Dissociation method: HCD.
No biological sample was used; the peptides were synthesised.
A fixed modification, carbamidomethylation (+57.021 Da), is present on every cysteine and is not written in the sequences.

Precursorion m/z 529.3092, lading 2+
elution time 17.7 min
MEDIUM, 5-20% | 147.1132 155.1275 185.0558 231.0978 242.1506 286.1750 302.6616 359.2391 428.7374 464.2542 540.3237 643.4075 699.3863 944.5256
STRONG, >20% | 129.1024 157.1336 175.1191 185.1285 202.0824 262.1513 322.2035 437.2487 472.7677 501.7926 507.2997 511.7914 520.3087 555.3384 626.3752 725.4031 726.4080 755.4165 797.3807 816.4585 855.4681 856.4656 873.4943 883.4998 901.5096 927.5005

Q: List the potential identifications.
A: IATEAGRLAR
Est. probability: 99%
Could also be: none found

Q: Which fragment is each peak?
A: 157.1336 is a2, 175.1191 is y1, 185.1285 is b2, 231.0978 is int TE, 286.1750 is b3, 322.2035 is y6²⁺, 359.2391 is y3, 428.7374 is y8-NH3²⁺, 437.2487 is y8²⁺, 464.2542 is y9-NH3²⁺, 472.7677 is y9²⁺, 520.3087 is precursor-H2O²⁺, 555.3384 is y5-NH3, 626.3752 is y6-NH3, 755.4165 is y7-NH3, 856.4656 is y8-NH3, 873.4943 is y8, 883.4998 is b9, 927.5005 is y9-NH3, 944.5256 is y9

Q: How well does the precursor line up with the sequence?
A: The error is -0.1 ppm relative to the theoretical m/z of 529.3093.